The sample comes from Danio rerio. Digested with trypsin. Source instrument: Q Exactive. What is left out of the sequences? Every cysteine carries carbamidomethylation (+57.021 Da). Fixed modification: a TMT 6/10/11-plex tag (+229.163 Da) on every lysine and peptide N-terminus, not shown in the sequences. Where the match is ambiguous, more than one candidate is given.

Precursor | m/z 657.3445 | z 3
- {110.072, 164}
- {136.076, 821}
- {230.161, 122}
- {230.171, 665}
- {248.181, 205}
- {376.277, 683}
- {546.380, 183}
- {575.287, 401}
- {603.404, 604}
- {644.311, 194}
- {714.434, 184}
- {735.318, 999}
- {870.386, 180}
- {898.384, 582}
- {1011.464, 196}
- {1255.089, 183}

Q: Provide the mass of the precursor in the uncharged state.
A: Neutral mass = 3 × (m/z − 1.00728) = 1969.012 Da.

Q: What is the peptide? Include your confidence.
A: TEDCYLLDQGGIK (firm)

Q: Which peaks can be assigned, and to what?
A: 136.08 imm. Y, 230.17 cleaved tag, 376.28 y1, 546.38 y3, 575.29 b3, 603.40 y4, 714.43 y5-NH3, 735.32 b4, 870.39 a5, 898.38 b5, 1011.46 b6

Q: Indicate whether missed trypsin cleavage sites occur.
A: No.

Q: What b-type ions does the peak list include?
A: b3, b4, b5 and b6.

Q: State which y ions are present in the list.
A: y1, y3 and y4.

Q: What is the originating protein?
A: Villin-1 (vil1, F1QVU3), residues 284 to 296.